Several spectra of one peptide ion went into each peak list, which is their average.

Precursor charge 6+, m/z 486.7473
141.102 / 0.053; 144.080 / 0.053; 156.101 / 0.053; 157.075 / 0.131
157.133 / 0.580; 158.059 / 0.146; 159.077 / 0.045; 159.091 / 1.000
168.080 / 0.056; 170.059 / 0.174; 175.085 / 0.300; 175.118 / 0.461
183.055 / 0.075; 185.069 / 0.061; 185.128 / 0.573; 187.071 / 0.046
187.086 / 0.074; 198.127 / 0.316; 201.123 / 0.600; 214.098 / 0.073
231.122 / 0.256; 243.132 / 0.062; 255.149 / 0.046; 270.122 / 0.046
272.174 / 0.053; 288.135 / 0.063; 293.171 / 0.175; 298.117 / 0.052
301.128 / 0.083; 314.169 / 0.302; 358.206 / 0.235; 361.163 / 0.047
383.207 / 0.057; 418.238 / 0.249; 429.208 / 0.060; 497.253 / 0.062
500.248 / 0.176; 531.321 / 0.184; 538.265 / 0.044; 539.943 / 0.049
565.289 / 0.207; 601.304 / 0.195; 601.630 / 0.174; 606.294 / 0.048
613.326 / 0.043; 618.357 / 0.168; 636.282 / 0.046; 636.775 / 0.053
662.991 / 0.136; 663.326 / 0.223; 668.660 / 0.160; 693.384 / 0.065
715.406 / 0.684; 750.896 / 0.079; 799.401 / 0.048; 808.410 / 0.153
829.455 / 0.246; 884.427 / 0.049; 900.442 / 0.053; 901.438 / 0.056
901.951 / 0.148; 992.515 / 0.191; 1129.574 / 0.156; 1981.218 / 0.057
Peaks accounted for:
y1 +R	175.118
y3 +KD	418.238
y4 +L	531.321
y5 +S	618.357
y6 +P	715.406
y6++	358.206
y7 +N	829.455
y8 +Y	992.515
y9 +H	1129.574
y9++	565.289
y11++ +KK	693.384
y12++ +D	750.896
y13++ +D	808.410
y14++ +W	901.438
y14+++	601.304
y15+++ +W(ox)	668.660
b2 +AL	185.128
b3 +E	314.169
b4 +W	500.248
b5 +L	613.326
b7 +AD	799.401
a2	157.133
int AD-CO	159.077
int AD	187.071
int SL	201.123
int LE	243.132
int HY	301.128
int LEW	429.208
Imm-W	159.091
y14+++ isotope	601.630
Top candidate: ALEWLADIW(ox)WDDKKHYNPSLKDR
Est. probability: 85%
Also possible: ALEWLADIWW(ox)DDKKHYNPSLKDR 10%
The doubt is over which residue is modified.
Monoisotopic mass: 2914.4402 Da; Residues the ladder does not order: A1-L2, A6-D7, K21-D22

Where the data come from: Peptide fragmentation: HCD.